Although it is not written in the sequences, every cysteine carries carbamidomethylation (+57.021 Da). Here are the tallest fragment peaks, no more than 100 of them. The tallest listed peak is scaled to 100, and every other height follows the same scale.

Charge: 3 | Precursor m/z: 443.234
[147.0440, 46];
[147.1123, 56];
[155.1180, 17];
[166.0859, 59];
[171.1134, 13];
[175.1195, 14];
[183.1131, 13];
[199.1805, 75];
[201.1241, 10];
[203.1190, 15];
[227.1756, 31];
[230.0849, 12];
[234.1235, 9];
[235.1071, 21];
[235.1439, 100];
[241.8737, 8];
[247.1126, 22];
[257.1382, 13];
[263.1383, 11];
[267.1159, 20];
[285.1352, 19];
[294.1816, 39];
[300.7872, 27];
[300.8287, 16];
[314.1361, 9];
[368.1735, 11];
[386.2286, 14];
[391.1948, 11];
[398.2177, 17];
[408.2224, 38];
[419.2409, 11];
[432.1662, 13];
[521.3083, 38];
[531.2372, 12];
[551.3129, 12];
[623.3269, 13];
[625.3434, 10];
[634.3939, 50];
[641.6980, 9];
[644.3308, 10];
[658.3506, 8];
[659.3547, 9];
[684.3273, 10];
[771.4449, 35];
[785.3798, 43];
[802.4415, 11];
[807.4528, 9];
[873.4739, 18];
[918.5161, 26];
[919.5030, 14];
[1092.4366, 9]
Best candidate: YVM(ox)FHLINFK [confident, 99%]
Modifications: oxidation on M3
Theoretical neutral mass: 1326.6795 Da
Share of listed intensity explained: 40%
Bond coverage: 8 of 9
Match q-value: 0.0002
Annotation: {"147.1123": "y(1)", "235.1439": "a(2)", "263.1383": "b(2)", "294.1816": "y(2)", "386.2286": "y(6)(2+)", "391.1948": "y(3)-NH3", "398.2177": "internal-FHL", "408.2224": "y(3)", "432.1662": "internal-M(ox)FH", "521.3083": "y(4)", "531.2372": "internal-VM(ox)FH", "634.3939": "y(5)", "771.4449": "y(6)", "918.5161": "y(7)"}

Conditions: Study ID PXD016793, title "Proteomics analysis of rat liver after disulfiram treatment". Organism of origin: Rattus norvegicus. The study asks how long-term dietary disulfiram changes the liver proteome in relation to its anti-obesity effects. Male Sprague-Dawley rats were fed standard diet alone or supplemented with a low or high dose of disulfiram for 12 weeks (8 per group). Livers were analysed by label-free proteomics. Sample conditions: strain: Sprague-Dawley; material: liver; treatment: none (standard diet alone); dose: 0 mg/kg body weight; medium: standard diet; time: 12 weeks. The peptides come from proteins digested with trypsin. MS2 spectra: HCD, acquired on Q Exactive.